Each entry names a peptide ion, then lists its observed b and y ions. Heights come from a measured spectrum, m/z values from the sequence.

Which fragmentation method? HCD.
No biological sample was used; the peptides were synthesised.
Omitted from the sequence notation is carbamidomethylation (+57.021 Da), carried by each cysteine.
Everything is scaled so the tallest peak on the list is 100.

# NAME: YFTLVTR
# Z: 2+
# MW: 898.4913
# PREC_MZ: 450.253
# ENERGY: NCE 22
peak_mz             Relative intensity  label
276.167             4                   y2
295.187             2                   y5^2
311.139             27                  b2
368.721             2                   y6^2
375.235             13                  y3
412.187             7                   b3
488.319             15                  y4
589.367             100                 y5
736.435             14                  y6

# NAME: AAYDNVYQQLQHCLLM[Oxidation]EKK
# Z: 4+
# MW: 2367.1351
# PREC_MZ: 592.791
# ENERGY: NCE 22
peak_mz             Relative intensity  label
143.081             27                  b2
147.113             3                   y1
275.208             4                   y2
306.145             4                   b3
421.172             3                   b4
524.606             3                   y12^3
535.215             7                   b5
537.775             3                   y8^2
551.286             3                   y4
601.805             5                   y9^2
611.983             5                   y14^3
634.283             16                  b6
649.997             16                  y15^3
658.347             9                   y10^2
664.370             3                   y5
688.340             27                  y16^3
722.376             22                  y11^2
741.350             3                   b18^3
742.694             100                 y17^3
766.373             22                  y18^3
786.405             28                  y12^2
867.937             34                  y13^2
917.471             7                   y14^2
974.493             8                   y15^2
1032.006            5                   y16^2

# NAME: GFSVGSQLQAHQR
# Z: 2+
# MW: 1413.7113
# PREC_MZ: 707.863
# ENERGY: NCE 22
peak_mz             Relative intensity  label
175.119             11                  y1
292.129             33                  b3
303.178             18                  y2
440.236             34                  y3
511.274             45                  y4
512.768             41                  y9^2
562.302             58                  y10^2
605.818             94                  y11^2
639.332             39                  y5
752.416             16                  y6
776.394             16                  b8
880.475             32                  y7
904.452             13                  b9
967.507             10                  y8
1024.528            100                 y9
1112.548            37                  b11
1240.607            11                  b12

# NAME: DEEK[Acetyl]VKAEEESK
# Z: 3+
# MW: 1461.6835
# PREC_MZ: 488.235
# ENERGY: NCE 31
peak_mz             Relative intensity  label
147.113             32                  y1
234.145             55                  y2
245.077             35                  b2
322.150             2                   b5^2
363.187             10                  y3
410.706             26                  y7^2
460.240             22                  y8^2
492.230             13                  y4
544.225             3                   b4
545.293             64                  y9^2
609.814             100                 y10^2
621.273             17                  y5
674.336             18                  y11^2
692.310             50                  y6
820.405             27                  y7
919.473             17                  y8

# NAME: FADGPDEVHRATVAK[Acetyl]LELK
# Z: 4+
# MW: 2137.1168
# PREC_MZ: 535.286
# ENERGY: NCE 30
peak_mz             Relative intensity  label
147.113             15                  y1
219.113             33                  b2
260.197             26                  y2
334.140             6                   b3
372.237             2                   y6^2
389.239             5                   y3
436.598             1                   y11^3
469.621             2                   y12^3
502.324             9                   y4
546.274             1                   b15^3
583.328             61                  y15^3
585.864             20                  y10^2
602.335             97                  y16^3
640.678             100                 y17^3
654.393             51                  y11^2
664.357             39                  y18^3
672.429             11                  y5
703.928             26                  y12^2
732.284             2                   b7
733.855             2                   b14^2
743.466             18                  y6
768.449             24                  y13^2
818.908             5                   b15^2
825.962             25                  y14^2
842.535             11                  y7
874.489             16                  y15^2
902.999             17                  y16^2
943.582             5                   y8
960.513             2                   y17^2
1014.619            4                   y9

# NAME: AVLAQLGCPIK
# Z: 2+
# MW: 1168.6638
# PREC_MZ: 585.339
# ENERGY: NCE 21
peak_mz             Relative intensity  label
147.113             23                  y1
171.113             51                  b2
260.197             1                   y2
284.197             58                  b3
355.234             32                  b4
357.250             26                  y3
408.226             11                  y7^2
443.744             9                   y8^2
483.293             20                  b5
500.286             100                 y9^2
517.280             23                  y4
549.821             5                   y10^2
574.302             76                  y5
596.377             30                  b6
653.398             13                  b7
687.386             50                  y6
813.429             14                  b8
815.444             61                  y7
886.482             78                  y8
999.566             58                  y9
1023.566            16                  b10